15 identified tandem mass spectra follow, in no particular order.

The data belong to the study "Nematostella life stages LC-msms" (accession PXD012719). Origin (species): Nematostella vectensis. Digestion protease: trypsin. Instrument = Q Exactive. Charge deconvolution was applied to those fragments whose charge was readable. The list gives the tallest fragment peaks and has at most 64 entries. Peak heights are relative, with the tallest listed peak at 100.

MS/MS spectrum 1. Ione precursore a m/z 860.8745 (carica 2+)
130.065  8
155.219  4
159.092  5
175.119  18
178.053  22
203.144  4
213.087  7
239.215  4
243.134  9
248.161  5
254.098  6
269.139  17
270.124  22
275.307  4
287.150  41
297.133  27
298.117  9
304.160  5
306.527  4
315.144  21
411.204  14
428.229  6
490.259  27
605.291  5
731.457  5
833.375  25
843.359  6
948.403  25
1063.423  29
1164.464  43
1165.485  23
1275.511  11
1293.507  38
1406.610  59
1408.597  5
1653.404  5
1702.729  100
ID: QWLETDDNNDSVER (99%)
Calculated monoisotopic mass: 1719.7336 Da
Bonds covered: 10 of 13
Order taken from the database: Q1-W2, S11-V12
Fragment annotation: 159.092 is imm W, 175.119 is y1, 243.134 is int(LE), 287.150 is a2, 297.133 is b2-H2O, 298.117 is b2-NH3, 304.160 is y2, 315.144 is b2, 411.204 is b3-NH3, 428.229 is b3, 490.259 is y4, 605.291 is y5, 833.375 is y7, 948.403 is y8, 1063.423 is y9, 1164.464 is y10, 1275.511 is y11-H2O, 1293.507 is y11, 1406.610 is y12

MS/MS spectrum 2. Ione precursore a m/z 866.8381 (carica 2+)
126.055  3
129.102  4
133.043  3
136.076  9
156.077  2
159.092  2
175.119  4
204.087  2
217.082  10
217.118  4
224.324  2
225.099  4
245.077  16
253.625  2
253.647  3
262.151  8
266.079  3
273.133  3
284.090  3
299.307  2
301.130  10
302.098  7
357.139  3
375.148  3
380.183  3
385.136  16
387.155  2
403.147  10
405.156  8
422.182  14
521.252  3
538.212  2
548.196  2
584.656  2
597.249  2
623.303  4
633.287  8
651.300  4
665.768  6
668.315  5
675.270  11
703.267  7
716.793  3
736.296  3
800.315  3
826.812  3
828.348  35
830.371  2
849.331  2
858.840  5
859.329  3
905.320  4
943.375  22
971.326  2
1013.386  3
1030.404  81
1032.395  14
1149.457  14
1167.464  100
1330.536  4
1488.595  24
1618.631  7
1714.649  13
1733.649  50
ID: DEGTYHSDC[Carbamidomethyl]FVC[Carbamidomethyl]SR (99%)
Calculated monoisotopic mass: 1731.6617 Da
Bonds covered: 12 of 13
Order taken from the database: D1-E2
Fragment annotation: 133.043 is imm C(cam), 136.076 is imm Y, 175.119 is y1, 217.082 is a2, 225.099 is int(HS), 245.077 is b2, 262.151 is y2, 273.133 is int(YH-CO), 284.090 is b3-H2O, 301.130 is int(YH), 302.098 is b3, 375.148 is a4, 385.136 is b4-H2O, 403.147 is b4, 405.156 is y3-NH3, 422.182 is y3, 521.252 is y4, 548.196 is b5-H2O, 651.300 is y5-NH3, 665.768 is y10²⁺, 668.315 is y5, 675.270 is a6, 703.267 is b6, 736.296 is y12-NH3²⁺, 800.315 is y13-H2O²⁺, 828.348 is y6, 905.320 is b8, 943.375 is y7, 1013.386 is y8-NH3, 1030.404 is y8, 1149.457 is y9-H2O, 1167.464 is y9, 1330.536 is y10, 1488.595 is y12

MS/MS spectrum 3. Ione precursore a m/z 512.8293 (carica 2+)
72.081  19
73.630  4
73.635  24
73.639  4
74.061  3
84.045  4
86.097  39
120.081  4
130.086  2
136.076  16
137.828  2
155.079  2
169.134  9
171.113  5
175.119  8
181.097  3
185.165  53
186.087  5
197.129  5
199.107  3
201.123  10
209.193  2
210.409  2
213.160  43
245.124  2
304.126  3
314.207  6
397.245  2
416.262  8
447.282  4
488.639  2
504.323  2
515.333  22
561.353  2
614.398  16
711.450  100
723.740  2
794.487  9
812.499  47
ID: LVTPVVLQR (99%)
Calculated monoisotopic mass: 1023.6441 Da
Bonds covered: 6 of 8
Order taken from the database: L1-V2, L7-Q8
Fragment annotation: 72.081 is imm V, 74.061 is imm T, 84.045 is imm Q-NH3, 86.097 is imm L/I, 169.134 is int(PV-CO), 171.113 is int(TP-CO), 175.119 is y1, 181.097 is int(TP-H2O), 185.165 is a2, 197.129 is int(PV), 199.107 is int(TP), 201.123 is int(VT), 213.160 is b2, 314.207 is b3, 397.245 is int(VTPV), 416.262 is y3, 447.282 is y8-H2O²⁺, 515.333 is y4, 614.398 is y5, 711.450 is y6, 794.487 is y7-H2O, 812.499 is y7

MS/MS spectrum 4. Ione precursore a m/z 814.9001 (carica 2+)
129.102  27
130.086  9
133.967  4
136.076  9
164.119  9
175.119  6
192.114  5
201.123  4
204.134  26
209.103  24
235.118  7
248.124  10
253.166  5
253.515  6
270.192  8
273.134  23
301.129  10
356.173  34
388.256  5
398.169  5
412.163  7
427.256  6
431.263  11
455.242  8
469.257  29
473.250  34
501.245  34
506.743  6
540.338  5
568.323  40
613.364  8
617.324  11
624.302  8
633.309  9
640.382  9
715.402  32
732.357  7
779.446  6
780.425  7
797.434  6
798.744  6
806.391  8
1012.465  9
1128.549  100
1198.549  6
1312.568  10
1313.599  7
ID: VTYHPEAVDADNLGK (99%)
Calculated monoisotopic mass: 1627.7842 Da
Bonds covered: 8 of 14
Order taken from the database: V1-T2, P5-V8, A10-D11, G14-K15
Fragment annotation: 129.102 is y1-H2O, 130.086 is y1-NH3, 136.076 is imm Y, 201.123 is b2, 204.134 is y2, 235.118 is int(HP), 273.134 is int(YH-CO), 301.129 is int(YH), 431.263 is y4, 473.250 is a4, 501.245 is b4, 506.743 is b9²⁺, 617.324 is y6, 624.302 is y12-H2O²⁺, 633.309 is y12²⁺, 732.357 is y7, 806.391 is parent-NH3²⁺, 1012.465 is b9, 1128.549 is y11, 1198.549 is b11, 1312.568 is b12

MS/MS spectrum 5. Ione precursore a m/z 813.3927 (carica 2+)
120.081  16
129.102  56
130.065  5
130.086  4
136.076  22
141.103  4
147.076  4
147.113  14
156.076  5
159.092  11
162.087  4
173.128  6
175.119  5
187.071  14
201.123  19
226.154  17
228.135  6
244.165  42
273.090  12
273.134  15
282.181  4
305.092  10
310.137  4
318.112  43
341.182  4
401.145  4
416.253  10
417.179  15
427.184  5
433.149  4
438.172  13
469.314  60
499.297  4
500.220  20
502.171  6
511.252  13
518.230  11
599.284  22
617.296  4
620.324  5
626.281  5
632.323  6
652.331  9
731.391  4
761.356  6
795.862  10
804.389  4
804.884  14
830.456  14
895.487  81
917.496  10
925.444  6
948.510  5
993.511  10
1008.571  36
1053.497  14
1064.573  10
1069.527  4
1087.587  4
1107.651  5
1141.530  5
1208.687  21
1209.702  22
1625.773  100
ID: KDDTLQIWDYGSGK (90%)
Calculated monoisotopic mass: 1624.7733 Da
Bonds covered: 5 of 13
Order taken from the database: K1-L5, I7-W8, Y10-G13
Fragment annotation: 129.102 is y1-H2O, 130.086 is y1-NH3, 136.076 is imm Y, 147.113 is y1, 159.092 is imm W, 511.252 is y5, 626.281 is y6, 804.389 is parent-H2O²⁺, 804.884 is parent-NH3²⁺, 925.444 is y8, 1053.497 is y9, 1625.773 is parent

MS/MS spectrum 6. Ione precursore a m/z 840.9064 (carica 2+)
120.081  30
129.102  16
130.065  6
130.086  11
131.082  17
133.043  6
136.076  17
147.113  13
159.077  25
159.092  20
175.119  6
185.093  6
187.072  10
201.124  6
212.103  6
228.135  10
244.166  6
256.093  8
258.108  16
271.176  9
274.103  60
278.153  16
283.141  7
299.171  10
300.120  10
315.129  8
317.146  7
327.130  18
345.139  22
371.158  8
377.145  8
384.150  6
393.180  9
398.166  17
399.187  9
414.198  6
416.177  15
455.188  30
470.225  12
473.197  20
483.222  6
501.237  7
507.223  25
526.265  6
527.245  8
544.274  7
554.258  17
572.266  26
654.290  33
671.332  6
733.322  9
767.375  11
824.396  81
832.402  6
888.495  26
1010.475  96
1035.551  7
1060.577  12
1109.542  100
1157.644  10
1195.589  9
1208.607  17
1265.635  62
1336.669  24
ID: SADAAGVVWGLFNDMK (99%)
Calculated monoisotopic mass: 1679.7977 Da
Bonds covered: 14 of 15
Order taken from the database: S1-A2
Fragment annotation: 120.081 is imm F, 129.102 is y1-H2O, 130.086 is y1-NH3, 131.082 is a2, 147.113 is y1, 159.077 is b2, 159.092 is imm W, 187.072 is int(AD), 228.135 is int(AGV), 256.093 is b3-H2O, 258.108 is int(ADA), 274.103 is b3, 278.153 is y2, 299.171 is int(AAGV), 315.129 is int(DAAG), 317.146 is a4, 327.130 is b4-H2O, 345.139 is b4, 377.145 is int(FND), 393.180 is y3, 398.166 is b5-H2O, 416.177 is b5, 455.188 is b6-H2O, 473.197 is b6, 507.223 is y4, 544.274 is a7, 554.258 is b7-H2O, 572.266 is b7, 654.290 is y5, 671.332 is b8, 767.375 is y6, 824.396 is y7, 1010.475 is y8, 1109.542 is y9, 1208.607 is y10, 1265.635 is y11, 1336.669 is y12

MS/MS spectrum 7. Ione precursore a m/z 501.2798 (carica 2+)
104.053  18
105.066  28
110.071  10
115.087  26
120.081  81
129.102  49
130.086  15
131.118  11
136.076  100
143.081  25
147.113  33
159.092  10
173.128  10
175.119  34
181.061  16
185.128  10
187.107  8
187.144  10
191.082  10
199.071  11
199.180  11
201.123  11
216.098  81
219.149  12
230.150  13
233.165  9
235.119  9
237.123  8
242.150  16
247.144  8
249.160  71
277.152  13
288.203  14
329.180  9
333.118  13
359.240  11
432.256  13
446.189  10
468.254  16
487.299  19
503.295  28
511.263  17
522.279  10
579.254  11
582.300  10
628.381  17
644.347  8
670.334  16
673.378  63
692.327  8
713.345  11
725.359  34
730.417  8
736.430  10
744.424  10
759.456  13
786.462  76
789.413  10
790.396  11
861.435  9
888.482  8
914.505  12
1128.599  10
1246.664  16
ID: SQIWQAIR (99%)
Calculated monoisotopic mass: 1000.5454 Da
Bonds covered: 6 of 7
Order taken from the database: S1-Q2
Fragment annotation: 159.092 is imm W, 175.119 is y1, 199.071 is b2-NH3, 216.098 is b2, 288.203 is y2, 329.180 is b3, 359.240 is y3, 487.299 is y4, 673.378 is y5, 786.462 is y6

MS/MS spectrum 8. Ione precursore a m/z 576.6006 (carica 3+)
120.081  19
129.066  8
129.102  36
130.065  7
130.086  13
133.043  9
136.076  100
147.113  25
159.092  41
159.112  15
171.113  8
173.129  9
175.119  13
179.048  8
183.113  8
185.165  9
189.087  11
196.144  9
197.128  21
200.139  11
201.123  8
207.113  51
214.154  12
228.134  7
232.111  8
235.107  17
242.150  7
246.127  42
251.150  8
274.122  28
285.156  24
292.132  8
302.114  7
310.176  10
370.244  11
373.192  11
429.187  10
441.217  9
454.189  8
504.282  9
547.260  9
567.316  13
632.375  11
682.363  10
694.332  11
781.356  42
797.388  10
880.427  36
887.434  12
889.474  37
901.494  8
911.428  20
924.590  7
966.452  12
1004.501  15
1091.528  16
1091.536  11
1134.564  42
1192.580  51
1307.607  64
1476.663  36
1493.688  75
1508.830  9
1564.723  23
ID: YAWDTSDGAEKEVTR (99%)
Calculated monoisotopic mass: 1726.7798 Da
Bonds covered: 10 of 14
Order taken from the database: G8-E10, E12-T14
Fragment annotation: 129.066 is int(GA), 136.076 is imm Y, 159.092 is imm W, 173.129 is int(VT-CO), 175.119 is y1, 183.113 is int(VT-H2O), 189.087 is int(TS), 201.123 is int(VT), 207.113 is a2, 235.107 is b2, 302.114 is int(WD), 504.282 is y4, 632.375 is y5, 889.474 is y8, 1004.501 is y9, 1091.536 is y10, 1192.580 is y11, 1307.607 is y12, 1476.663 is y13-NH3, 1493.688 is y13, 1564.723 is y14

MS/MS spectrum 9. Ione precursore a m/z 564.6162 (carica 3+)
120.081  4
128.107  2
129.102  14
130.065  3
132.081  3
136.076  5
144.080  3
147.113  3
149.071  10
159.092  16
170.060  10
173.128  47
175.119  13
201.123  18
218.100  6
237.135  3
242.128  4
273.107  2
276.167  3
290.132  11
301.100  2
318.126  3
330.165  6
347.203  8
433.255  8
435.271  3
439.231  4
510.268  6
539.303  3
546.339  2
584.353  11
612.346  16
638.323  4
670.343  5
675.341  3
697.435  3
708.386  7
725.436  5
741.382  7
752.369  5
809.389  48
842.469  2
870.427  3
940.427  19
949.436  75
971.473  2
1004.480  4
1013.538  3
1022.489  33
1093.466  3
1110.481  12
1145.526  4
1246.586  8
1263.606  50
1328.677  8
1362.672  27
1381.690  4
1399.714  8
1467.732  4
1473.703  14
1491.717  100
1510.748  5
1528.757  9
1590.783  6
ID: TVEVPYRGDVNDTAR (99%)
Calculated monoisotopic mass: 1690.8275 Da
Bonds covered: 7 of 14
Order taken from the database: P5-D9, V10-D12, T13-A14
Fragment annotation: 136.076 is imm Y, 173.128 is a2, 175.119 is y1, 201.123 is b2, 330.165 is b3, 347.203 is y3, 675.341 is y6, 1246.586 is y11-NH3, 1263.606 is y11, 1362.672 is y12, 1473.703 is y13-H2O, 1491.717 is y13, 1590.783 is y14

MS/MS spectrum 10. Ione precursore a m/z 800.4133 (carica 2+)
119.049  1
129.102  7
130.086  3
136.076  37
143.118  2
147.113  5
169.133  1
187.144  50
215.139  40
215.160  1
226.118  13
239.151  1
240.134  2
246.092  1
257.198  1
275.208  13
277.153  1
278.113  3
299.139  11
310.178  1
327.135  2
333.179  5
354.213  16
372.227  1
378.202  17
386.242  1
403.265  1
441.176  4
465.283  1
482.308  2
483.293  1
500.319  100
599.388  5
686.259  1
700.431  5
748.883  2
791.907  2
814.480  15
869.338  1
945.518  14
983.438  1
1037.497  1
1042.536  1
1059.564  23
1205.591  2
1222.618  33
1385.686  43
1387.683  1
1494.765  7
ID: TLYYNMNTVPQKK (99%)
Calculated monoisotopic mass: 1598.8127 Da
Bonds covered: 11 of 12
Order taken from the database: T1-L2
Fragment annotation: 129.102 is y1-H2O, 130.086 is y1-NH3, 136.076 is imm Y, 147.113 is y1, 187.144 is a2, 215.139 is b2, 226.118 is int(PQ), 246.092 is int(NM), 257.198 is y2-H2O, 275.208 is y2, 277.153 is int(LY), 278.113 is int(YN), 299.139 is int(YY-CO), 327.135 is int(YY), 354.213 is int(PQK), 378.202 is b3, 386.242 is y3-NH3, 403.265 is y3, 441.176 is int(YYN), 482.308 is y4-H2O, 483.293 is y4-NH3, 500.319 is y4, 599.388 is y5, 700.431 is y6, 791.907 is parent-NH3²⁺, 814.480 is y7, 945.518 is y8, 983.438 is b8-H2O, 1042.536 is y9-NH3, 1059.564 is y9, 1205.591 is y10-NH3, 1222.618 is y10, 1385.686 is y11

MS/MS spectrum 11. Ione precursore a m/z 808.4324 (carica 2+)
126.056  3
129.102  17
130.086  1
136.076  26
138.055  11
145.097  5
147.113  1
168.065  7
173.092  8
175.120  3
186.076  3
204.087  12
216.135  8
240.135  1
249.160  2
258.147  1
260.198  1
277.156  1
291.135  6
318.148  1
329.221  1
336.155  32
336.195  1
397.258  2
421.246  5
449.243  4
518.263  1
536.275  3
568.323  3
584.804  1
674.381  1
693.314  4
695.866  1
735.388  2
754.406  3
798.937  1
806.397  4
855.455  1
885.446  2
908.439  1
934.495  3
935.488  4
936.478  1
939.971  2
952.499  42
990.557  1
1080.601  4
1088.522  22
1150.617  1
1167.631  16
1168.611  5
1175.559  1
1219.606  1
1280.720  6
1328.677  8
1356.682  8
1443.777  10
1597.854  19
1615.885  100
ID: TAYISKPTWGNHLK (99%)
Calculated monoisotopic mass: 1614.8518 Da
Bonds covered: 11 of 13
Order taken from the database: T1-A2, G10-N11
Fragment annotation: 129.102 is y1-H2O, 130.086 is y1-NH3, 136.076 is imm Y, 145.097 is a2, 147.113 is y1, 173.092 is b2, 216.135 is int(SK), 249.160 is int(YI-CO), 260.198 is y2, 277.156 is int(YI), 318.148 is b3-H2O, 329.221 is int(ISK), 336.155 is b3, 397.258 is y3, 421.246 is a4, 449.243 is b4, 518.263 is b5-H2O, 536.275 is b5, 568.323 is y5, 693.314 is int(PTWGNH), 735.388 is b13²⁺, 754.406 is y6, 855.455 is y7, 934.495 is y8-H2O, 935.488 is y8-NH3, 952.499 is y8, 1080.601 is y9, 1150.617 is y10-NH3, 1167.631 is y10, 1219.606 is b11, 1280.720 is y11, 1328.677 is a12, 1356.682 is b12, 1443.777 is y12

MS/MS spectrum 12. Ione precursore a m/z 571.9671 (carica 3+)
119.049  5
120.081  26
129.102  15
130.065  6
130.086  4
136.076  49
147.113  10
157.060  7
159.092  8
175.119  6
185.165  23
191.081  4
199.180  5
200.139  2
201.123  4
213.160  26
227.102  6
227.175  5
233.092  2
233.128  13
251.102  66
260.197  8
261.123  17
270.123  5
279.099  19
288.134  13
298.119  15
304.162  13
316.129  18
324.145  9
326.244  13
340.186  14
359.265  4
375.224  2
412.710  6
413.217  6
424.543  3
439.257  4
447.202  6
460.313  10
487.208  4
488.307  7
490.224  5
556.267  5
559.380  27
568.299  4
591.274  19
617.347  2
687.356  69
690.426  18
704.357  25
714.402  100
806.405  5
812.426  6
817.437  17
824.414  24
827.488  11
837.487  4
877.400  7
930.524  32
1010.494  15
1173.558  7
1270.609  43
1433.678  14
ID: AKFEASENFMVTVLK (90%)
Calculated monoisotopic mass: 1712.8807 Da
Bonds covered: 8 of 14
Order taken from the database: A1-K2, F3-N8
Fragment annotation: 120.081 is imm F, 129.102 is y1-H2O, 130.086 is y1-NH3, 147.113 is y1, 200.139 is b2, 260.197 is y2, 359.265 is y3, 460.313 is y4, 559.380 is y5, 690.426 is y6, 837.487 is y7, 877.400 is b8

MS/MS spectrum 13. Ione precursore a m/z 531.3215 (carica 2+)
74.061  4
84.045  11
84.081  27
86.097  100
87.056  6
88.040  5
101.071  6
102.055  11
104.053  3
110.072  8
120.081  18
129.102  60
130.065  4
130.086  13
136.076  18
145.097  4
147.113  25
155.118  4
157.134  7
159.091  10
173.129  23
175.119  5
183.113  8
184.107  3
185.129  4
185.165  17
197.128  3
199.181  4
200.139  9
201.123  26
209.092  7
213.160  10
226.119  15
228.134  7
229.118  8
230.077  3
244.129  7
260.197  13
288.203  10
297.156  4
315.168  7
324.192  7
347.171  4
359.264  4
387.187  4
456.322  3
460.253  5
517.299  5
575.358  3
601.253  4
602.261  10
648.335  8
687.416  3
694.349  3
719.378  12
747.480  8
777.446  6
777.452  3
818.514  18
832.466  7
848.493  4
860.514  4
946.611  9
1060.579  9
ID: DKAFQLVLK (99%)
Calculated monoisotopic mass: 1060.6281 Da
Bonds covered: 6 of 8
Order taken from the database: F4-L6
Fragment annotation: 84.045 is imm Q-NH3, 84.081 is imm K-NH3, 86.097 is imm L/I, 88.040 is a1, 101.071 is imm Q, 120.081 is imm F, 129.102 is y1-H2O, 130.086 is y1-NH3, 147.113 is y1, 226.119 is b2-H2O, 244.129 is b2, 260.197 is y2, 297.156 is b3-H2O, 315.168 is b3, 347.171 is int(AFQ), 359.264 is y3, 460.253 is int(AFQL), 747.480 is y6, 818.514 is y7, 946.611 is y8

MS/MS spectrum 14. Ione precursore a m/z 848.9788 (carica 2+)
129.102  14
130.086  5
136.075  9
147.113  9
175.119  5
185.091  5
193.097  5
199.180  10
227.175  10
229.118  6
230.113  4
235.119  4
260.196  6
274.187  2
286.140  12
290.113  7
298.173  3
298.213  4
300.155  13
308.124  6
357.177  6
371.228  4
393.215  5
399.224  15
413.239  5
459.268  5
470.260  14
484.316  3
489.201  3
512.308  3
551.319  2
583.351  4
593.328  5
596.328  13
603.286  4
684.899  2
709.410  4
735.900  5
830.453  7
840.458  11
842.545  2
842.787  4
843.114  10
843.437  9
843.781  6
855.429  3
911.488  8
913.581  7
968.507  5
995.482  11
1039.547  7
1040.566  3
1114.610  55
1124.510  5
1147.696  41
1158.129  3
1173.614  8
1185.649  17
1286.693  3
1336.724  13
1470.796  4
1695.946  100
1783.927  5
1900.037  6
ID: LLGDIAPSGIKENEIK (90%)
Calculated monoisotopic mass: 1695.9407 Da
Bonds covered: 6 of 15
Order taken from the database: G3-D4, P7-E14
Fragment annotation: 129.102 is y1-H2O, 130.086 is y1-NH3, 147.113 is y1, 199.180 is a2, 227.175 is b2, 260.196 is y2, 286.140 is int(LGD), 300.155 is int(DIA), 357.177 is int(NEI), 371.228 is y3-H2O, 399.224 is b4, 484.316 is a5, 512.308 is b5, 583.351 is b6, 593.328 is y11²⁺, 735.900 is y14²⁺, 840.458 is parent-NH3²⁺, 1114.610 is y10, 1185.649 is y11, 1470.796 is y14

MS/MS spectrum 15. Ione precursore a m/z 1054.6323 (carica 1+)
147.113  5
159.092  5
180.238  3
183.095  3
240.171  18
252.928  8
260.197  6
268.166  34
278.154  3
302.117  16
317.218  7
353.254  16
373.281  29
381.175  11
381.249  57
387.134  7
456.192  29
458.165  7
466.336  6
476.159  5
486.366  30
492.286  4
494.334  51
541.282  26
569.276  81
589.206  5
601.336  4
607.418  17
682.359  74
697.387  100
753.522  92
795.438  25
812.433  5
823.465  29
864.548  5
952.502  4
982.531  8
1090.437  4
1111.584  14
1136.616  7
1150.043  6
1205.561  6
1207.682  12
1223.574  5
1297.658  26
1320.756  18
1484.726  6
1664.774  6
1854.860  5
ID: [Acetyl]-MQPGIILLK (99%)
Calculated monoisotopic mass: 1053.6256 Da
Bonds covered: 6 of 8
Order taken from the database: M1-Q2, P3-G4
Fragment annotation: 147.113 is y1, 260.197 is y2, 268.166 is int(PGI), 302.117 is b2, 373.281 is y3, 381.249 is int(PGII), 456.192 is b4, 486.366 is y4, 494.334 is int(PGIIL), 541.282 is a5, 569.276 is b5, 607.418 is int(PGIILL), 682.359 is b6, 753.522 is y7, 795.438 is b7, 864.548 is y8-NH3